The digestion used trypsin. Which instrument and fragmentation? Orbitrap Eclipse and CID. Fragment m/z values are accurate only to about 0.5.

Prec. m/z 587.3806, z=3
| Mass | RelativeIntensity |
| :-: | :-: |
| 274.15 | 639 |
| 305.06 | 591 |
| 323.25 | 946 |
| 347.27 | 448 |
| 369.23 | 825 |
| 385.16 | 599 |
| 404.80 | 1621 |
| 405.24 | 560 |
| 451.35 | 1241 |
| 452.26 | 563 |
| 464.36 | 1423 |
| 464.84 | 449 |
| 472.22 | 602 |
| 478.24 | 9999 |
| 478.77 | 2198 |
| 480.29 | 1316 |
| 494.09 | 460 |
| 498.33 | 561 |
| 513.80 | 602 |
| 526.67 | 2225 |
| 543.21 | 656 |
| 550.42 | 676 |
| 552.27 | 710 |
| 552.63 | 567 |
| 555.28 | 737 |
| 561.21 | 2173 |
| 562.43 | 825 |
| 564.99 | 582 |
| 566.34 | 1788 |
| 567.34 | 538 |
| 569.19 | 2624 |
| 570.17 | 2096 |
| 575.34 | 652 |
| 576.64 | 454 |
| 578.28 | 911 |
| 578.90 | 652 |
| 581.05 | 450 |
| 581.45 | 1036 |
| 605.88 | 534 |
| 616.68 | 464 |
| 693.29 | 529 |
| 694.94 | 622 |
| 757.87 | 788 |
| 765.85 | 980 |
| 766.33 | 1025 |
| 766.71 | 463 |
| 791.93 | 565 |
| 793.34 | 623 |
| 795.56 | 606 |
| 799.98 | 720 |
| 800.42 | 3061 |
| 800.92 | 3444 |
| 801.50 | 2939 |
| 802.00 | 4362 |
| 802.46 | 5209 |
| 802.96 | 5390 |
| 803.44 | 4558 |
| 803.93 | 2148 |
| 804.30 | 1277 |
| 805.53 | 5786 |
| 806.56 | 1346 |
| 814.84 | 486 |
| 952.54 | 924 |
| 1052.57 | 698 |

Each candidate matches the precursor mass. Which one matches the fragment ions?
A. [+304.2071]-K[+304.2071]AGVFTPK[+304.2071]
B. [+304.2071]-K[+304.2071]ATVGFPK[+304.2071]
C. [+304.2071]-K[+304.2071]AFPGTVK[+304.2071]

Answer: C, [+304.2071]-K[+304.2071]AFPGTVK[+304.2071]. Looking at matched b and y ions, we get 4 for A, 5 for B and 11 for C.

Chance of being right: 99%
What each peak is:
- b1++, 369.23
- b2++, 404.80
- y1, 451.35
- b3++, 478.24
- b4++, 526.67
- y2, 550.42
- b5++, 555.28
- precursor-H2O+++, 581.45
- b6++, 605.88
- y5, 805.53
- y5 isotope, 806.56
- y6, 952.54
- b4, 1052.57